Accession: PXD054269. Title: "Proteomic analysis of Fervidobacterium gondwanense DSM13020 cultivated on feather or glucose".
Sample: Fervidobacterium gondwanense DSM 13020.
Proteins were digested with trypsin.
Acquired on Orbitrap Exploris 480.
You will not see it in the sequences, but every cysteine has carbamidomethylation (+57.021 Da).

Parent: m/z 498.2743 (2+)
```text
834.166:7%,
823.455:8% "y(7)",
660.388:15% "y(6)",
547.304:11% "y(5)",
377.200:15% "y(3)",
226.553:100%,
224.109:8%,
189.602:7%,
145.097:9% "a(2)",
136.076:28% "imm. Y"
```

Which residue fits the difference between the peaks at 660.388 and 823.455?
Spacing 163.067 -> tyrosine (Y), residue mass 163.063.

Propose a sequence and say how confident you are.
ATYLGLTEK - 99%